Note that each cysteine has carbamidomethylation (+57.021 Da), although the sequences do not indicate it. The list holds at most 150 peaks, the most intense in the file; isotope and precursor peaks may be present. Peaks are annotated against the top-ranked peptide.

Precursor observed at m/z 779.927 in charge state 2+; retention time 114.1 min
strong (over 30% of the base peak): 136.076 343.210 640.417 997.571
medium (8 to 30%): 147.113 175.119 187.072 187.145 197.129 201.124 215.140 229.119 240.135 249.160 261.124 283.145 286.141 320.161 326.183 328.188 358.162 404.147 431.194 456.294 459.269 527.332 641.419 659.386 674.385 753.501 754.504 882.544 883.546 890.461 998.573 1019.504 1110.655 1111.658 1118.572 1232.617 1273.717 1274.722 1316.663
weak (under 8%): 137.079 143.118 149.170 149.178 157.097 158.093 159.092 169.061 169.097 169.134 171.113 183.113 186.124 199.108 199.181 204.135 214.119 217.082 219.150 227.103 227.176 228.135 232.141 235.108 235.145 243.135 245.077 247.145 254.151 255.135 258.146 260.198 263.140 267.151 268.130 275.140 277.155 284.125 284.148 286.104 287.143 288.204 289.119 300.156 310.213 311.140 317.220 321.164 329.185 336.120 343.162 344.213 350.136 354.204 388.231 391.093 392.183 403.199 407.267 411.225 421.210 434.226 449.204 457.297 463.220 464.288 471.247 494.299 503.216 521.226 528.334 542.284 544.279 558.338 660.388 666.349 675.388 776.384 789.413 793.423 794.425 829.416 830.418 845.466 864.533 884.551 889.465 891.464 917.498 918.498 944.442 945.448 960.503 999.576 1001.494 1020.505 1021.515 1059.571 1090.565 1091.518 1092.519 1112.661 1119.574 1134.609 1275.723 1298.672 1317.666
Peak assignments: 136.08 is imm Y | 137.08 is imm Y isotope | 157.10 is internal GV | 158.09 is y1-17 | 169.06 is b2-18 | 169.10 is internal PA | 175.12 is y1 | 187.07 is b2 | 199.18 is internal IL-28 | 201.12 is internal LD-28 | 215.14 is internal EI-28 | 217.08 is internal DE-28 | 227.18 is internal IL | 229.12 is internal LD | 235.15 is internal VY-28 | 243.14 is internal EI | 245.08 is internal DE | 249.16 is internal YL-28 | 258.15 is a3 | 263.14 is internal VY | 268.13 is b3-18 | 277.16 is internal YL | 286.14 is b3 | 287.14 is b3 isotope | 320.16 is internal GVY | 321.16 is internal GVY isotope | 326.18 is y3-17 | 343.21 is y3 | 344.21 is y3 isotope | 358.16 is internal LDE | 392.18 is internal YLD | 421.21 is a4 | 431.19 is b4-18 | 449.20 is b4 | 456.29 is y4 | 457.30 is y4 isotope | 471.25 is internal LDEI | 521.23 is internal YLDE | 527.33 is y5 | 528.33 is y5 isotope | 544.28 is b5-18 | 640.42 is y6 | 641.42 is y6 isotope | 753.50 is y7 | 754.50 is y7 isotope | 864.53 is y8-18 | 882.54 is y8 | 883.55 is y8 isotope | 884.55 is y8 2nd isotope | 997.57 is y9 | 998.57 is y9 isotope | 999.58 is y9 2nd isotope | 1110.66 is y10 | 1111.66 is y10 isotope | 1112.66 is y10 2nd isotope | 1273.72 is y11 | 1274.72 is y11 isotope | 1275.72 is y11 2nd isotope
Candidate: EGVYLDEILALPAR
ID confidence: 99%
Chemical formula: C71H115N17O22
Calculated monoisotopic mass: 1557.8403 Da
Explained intensity: 61%
Cleavages seen: 11 of 13
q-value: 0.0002
Source protein: V-type ATP synthase alpha chain (ntpA, D5RFM7)
Protein positions: 536-549
Species: Fusobacterium nucleatum
Precursor neutral mass: 1557.839 Da
Order not shown by the fragments: E1-G2, P12-A13

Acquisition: Biological source: Fusobacterium nucleatum subsp. nucleatum ATCC 23726. Protease: trypsin. These are HCD spectra acquired on Orbitrap Fusion.